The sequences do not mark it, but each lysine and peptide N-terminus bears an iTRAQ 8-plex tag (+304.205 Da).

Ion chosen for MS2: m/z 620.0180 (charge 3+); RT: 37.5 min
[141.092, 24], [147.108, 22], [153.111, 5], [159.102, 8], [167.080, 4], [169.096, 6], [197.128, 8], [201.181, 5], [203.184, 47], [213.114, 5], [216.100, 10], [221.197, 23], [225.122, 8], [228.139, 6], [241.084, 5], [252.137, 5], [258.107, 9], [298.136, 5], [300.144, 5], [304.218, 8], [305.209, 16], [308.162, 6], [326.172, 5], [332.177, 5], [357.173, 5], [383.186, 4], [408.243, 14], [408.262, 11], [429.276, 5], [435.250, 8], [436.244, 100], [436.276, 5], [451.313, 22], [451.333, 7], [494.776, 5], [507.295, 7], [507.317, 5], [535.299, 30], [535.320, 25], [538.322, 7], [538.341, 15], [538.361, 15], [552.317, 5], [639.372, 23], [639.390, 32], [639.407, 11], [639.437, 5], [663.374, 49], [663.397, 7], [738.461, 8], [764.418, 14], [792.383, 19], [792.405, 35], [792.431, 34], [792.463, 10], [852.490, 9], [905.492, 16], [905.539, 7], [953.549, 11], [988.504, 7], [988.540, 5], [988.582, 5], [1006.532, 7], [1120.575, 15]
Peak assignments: 451.31 = y1 +K; 538.34 = y2 +S; 639.39 = y3 +T; 738.46 = y4 +V; 852.49 = y5 +N; 953.55 = y6 +T; 436.24 = b1 +M; 535.32 = b2 +V; 663.37 = b3 +Q; 792.43 = b4 +E; 905.49 = b5 +L; 1006.53 = b6 +T; 1120.58 = b7 +N; 988.54 = b6-H2O; 408.26 = a1; 507.32 = a2; 764.42 = a4; 258.11 = int. QE; 357.17 = int. VQE; 305.21 = intact tag
Peptide: MVQELTNVTSK 0.99
Modified residues: only the fixed ones
Share of listed intensity explained: 47%
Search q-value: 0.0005
Protein match: Small ribosomal subunit protein eS17 (rps17e, A0A097QQZ7)
Organism: Thermococcus eurythermalis
Precursor neutral mass: 1857.032 Da
Residues the ladder does not order: none

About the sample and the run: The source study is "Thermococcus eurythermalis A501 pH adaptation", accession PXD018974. The biological material was derived from Thermococcus eurythermalis. Sample conditions: strain: A501; material: cells; medium: Thermococcales rich medium; time: mid-exponential phase; mixed conditions: pH 4, pH 7 (control), pH 9; genome: CP008887-CP008888. Protease: trypsin. MS used: TripleTOF 5600.